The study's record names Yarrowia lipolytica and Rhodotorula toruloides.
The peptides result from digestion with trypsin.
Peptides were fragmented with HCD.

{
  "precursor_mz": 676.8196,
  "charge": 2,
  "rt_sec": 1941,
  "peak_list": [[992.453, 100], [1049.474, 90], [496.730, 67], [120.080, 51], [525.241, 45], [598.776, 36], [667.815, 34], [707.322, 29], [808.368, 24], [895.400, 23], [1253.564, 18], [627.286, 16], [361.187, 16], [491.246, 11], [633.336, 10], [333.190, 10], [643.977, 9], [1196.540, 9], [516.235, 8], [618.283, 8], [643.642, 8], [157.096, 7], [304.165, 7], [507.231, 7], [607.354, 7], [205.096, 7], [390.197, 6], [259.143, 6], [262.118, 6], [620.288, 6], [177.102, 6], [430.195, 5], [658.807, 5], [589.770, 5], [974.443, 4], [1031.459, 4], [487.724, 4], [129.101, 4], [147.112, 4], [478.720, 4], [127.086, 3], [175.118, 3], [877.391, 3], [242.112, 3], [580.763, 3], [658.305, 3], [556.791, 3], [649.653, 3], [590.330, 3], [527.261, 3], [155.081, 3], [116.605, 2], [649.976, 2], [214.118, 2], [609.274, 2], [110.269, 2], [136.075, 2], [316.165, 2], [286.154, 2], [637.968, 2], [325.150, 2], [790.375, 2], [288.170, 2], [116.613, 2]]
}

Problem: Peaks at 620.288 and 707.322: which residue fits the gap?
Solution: Taking the difference yields 87.034, in agreement with serine (S), residue mass 87.032.

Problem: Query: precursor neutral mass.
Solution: 1351.625 Da = 2 × (m/z − 1.00728).

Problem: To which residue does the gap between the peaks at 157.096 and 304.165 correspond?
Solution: Delta = 147.069; match: phenylalanine (F) (residue mass 147.068).

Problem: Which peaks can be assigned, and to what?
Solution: y1 147.112 | y4 390.197 | y5 491.246 | y6 620.288 | y7 707.322 | y8 808.368 | y9 895.400 | y10 992.453 | y10²⁺ 496.730 | y11 1049.474 | y11²⁺ 525.241 | y12 1196.540 | y12²⁺ 598.776 | y13 1253.564 | y13²⁺ 627.286 | b2 157.096 | b3 304.165 | b4 361.187 | y9-H2O 877.391 | y10-H2O 974.443 | y10-H2O²⁺ 487.724 | y11-H2O 1031.459 | y11-H2O²⁺ 516.235 | y12-H2O²⁺ 589.770 | y13-H2O²⁺ 618.283 | b3-H2O 286.154 | b6-H2O 527.261 | a2 129.101 | a4 333.190 | parent-H2O²⁺ 667.815 | int GP-CO 127.086 | int GP 155.081 | int GF-CO 177.102 | int GF 205.096 | int GPS 242.112 | int GFG 262.118 | immonium F 120.080

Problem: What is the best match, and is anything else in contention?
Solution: VGFGPSTSETGGEK
Confidence: confident
Also possible: -

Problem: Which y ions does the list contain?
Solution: y1, y4, y5, y6, y7, y8, y9, y10, y11, y12 and y13.